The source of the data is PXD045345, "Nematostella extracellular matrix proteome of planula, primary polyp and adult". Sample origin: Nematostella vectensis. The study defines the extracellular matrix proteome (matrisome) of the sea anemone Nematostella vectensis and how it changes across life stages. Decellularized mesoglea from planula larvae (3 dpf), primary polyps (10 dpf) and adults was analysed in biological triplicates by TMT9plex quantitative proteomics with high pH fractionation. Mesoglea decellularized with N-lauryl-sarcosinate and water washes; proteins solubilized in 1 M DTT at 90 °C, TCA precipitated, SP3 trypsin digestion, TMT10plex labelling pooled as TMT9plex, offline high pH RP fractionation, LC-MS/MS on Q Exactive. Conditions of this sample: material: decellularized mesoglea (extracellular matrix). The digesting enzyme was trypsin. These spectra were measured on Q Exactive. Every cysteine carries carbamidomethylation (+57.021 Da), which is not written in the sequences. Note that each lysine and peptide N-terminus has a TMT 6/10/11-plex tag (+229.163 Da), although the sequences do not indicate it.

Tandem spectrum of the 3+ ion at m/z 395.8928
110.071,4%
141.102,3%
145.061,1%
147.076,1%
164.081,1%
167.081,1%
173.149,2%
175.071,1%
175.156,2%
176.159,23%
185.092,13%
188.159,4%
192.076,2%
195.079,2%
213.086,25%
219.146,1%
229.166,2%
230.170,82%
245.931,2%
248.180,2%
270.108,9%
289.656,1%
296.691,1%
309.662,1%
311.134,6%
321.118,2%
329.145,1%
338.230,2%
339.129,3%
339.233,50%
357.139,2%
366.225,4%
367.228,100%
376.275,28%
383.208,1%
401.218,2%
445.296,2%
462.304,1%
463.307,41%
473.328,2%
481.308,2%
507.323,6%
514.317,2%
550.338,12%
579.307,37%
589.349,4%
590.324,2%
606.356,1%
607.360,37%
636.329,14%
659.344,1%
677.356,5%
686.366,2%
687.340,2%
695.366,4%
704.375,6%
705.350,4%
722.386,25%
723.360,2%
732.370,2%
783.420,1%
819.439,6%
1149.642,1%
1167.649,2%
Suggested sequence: HPDGSSK, probability 99%
Modified residues: only the fixed ones; Monoisotopic mass: 1184.6555 Da; Precursor error: +0.9 ppm; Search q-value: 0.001; Precursor neutral mass: 1184.657 Da; Residues whose order the peaks leave open: none
Interpreted peaks:
* 376.275 = y1+
* 463.307 = y2+
* 550.338 = y3+
* 607.360 = y4+
* 722.386 = y5+
* 819.439 = y6+
* 367.228 = b1+
* 579.307 = b3+
* 636.329 = b4+
* 723.360 = b5+
* 445.296 = y2-H2O+
* 589.349 = y4-H2O+
* 704.375 = y5-H2O+
* 401.218 = y6-H2O++
* 309.662 = b4-H2O++
* 705.350 = b5-H2O+
* 339.233 = a1+
* 695.366 = a5+
* 145.061 = int GS
* 147.076 = int SS-CO
* 175.071 = int SS
* 185.092 = int PD-CO
* 213.086 = int PD
* 270.108 = int PDG
* 357.139 = int PDGS
* 110.071 = imm. H
* 230.170 = whole tag